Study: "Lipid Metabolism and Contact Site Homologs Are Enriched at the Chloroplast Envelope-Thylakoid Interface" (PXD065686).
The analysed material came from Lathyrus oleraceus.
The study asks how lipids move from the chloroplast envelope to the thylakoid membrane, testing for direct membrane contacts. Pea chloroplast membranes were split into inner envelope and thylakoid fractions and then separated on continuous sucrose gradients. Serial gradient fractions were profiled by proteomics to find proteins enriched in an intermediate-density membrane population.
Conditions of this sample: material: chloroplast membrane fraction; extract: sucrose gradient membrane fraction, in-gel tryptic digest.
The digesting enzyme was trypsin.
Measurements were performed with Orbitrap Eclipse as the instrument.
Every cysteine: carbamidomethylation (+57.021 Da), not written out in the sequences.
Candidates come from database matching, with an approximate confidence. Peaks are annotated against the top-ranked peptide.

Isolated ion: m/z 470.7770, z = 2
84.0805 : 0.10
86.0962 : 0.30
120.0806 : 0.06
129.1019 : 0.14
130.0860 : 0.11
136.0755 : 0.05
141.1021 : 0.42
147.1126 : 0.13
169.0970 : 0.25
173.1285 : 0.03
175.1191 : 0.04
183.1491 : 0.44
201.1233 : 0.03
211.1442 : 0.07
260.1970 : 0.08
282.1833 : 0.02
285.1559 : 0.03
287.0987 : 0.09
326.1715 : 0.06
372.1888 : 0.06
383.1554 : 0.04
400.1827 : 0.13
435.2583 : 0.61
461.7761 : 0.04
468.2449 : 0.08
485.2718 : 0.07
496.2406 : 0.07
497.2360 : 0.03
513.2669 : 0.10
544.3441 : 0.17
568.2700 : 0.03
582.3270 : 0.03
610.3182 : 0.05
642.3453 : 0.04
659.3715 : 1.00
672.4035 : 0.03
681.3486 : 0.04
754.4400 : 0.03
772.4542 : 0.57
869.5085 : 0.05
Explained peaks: 147.11 is y1 +K; 260.20 is y2 +L; 544.34 is y5 +GNL; 659.37 is y6 +D; 772.45 is y7 +I; 869.51 is y8 +P; 435.26 is y8++; 169.10 is b2 +AP; 282.18 is b3 +I; 568.27 is b6 +DGN; 129.10 is y1-H2O; 130.09 is y1-NH3; 642.35 is y6-NH3; 754.44 is y7-H2O; 141.10 is a2; 461.78 is p-H2O++; 183.15 is int(PI-CO); 211.14 is int(PI); 285.16 is int(GNL); 287.10 is int(DGN); 326.17 is int(PID); 400.18 is int(IDGN); 497.24 is int(PIDGN); 610.32 is int(PIDGNL); 84.08 is imm K-NH3; 86.10 is imm L/I
Possible identities:
1. APIDGNLLK (0.99)
PTMs: none | Elemental formula: C42H73N11O13 | Calculated monoisotopic mass: 939.5389 Da | Protein match: Triose phosphate/phosphate translocator, chloroplastic (P21727) | Organism: Pisum sativum | Order not fixed by the main ion series: G5-N6